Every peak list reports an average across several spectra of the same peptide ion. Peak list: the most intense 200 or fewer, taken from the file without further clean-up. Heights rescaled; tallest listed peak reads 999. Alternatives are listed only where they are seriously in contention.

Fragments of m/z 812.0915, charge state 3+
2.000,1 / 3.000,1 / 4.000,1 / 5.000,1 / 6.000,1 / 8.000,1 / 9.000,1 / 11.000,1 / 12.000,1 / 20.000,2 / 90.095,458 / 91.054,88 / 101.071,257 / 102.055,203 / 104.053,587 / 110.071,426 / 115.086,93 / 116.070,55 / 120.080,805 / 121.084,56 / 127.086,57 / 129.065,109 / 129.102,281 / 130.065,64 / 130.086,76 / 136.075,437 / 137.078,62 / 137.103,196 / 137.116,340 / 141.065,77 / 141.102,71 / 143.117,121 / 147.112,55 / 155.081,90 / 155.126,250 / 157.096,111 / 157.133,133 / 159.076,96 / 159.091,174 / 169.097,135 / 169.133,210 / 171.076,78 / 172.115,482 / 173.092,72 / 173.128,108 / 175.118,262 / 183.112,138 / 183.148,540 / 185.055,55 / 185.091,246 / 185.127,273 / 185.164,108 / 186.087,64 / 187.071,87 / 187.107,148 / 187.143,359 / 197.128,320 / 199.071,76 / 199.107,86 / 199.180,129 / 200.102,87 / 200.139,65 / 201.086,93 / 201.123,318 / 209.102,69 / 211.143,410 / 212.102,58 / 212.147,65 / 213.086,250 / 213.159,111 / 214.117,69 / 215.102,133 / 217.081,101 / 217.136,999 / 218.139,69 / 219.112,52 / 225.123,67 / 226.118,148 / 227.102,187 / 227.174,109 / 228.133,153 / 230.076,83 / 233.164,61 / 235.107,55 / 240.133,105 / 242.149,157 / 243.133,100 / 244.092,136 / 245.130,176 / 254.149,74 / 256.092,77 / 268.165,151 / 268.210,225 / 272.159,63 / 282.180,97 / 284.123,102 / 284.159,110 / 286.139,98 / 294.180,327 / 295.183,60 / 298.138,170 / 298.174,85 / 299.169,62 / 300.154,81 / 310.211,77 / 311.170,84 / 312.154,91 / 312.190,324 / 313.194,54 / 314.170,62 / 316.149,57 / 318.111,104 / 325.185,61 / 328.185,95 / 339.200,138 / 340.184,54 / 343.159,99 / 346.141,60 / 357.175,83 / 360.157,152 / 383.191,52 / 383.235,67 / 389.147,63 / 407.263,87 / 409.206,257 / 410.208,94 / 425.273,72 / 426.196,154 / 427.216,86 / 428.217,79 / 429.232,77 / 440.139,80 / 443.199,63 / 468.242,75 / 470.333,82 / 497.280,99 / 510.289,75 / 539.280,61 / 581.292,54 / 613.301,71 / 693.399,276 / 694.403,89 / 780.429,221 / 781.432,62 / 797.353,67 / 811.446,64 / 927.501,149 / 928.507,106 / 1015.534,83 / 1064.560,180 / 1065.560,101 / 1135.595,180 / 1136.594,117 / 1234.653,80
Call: MLDPLTIVDMAVAHFSPVNDLK[Label:13C(6)15N(2)] (0.99)
PTMs: a heavy SILAC label on K22
Elemental formula: C103[13C]6H176N24[15N]2O32S2
Calculated monoisotopic mass: 2433.2527 Da
Matched intensity: 37%
Residues the ladder does not order: M1-L2, P4-A11, P17-V18
Peak identities: 217.136 [a2], 120.080 [imm F], 104.053 [imm M], 110.071 [imm H], 137.116 [y1-H2O], 294.180 [int PLT-H2O], 312.190 [int PLT], 693.399 [y6], 155.126 [y1], 268.210 [y2], 780.429 [y7], 1064.560 [y9], 1135.595 [y10], 245.130 [b2], 242.149 [int AVA], 426.196 [int PVND], 360.157 [b3], 927.501 [y8], 1136.594 [y10 M+1], 284.159 [int SPV], 928.507 [y8 M+1], 318.111 [int DMA], 1065.560 [y9 M+1], 343.159 [int NDL], 497.280 [y4], 328.185 [int IVD], 694.403 [y6 M+1], 427.216 [int DPLT], 311.170 [int PVN], 1234.653 [y11], 429.232 [int TIVD], 425.273 [int PLTI], 218.139 [a2 M+1], 383.235 [y3], 443.199 [int AHFS], 781.432 [y7 M+1], 539.280 [int PVNDL], 346.141 [int VDM], 295.183 [int PLT-H2O M+1], 121.084 [imm F M+1], 313.194 [int PLT M+1]

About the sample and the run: Sample organism: Escherichia coli. The fragmentation method was HCD.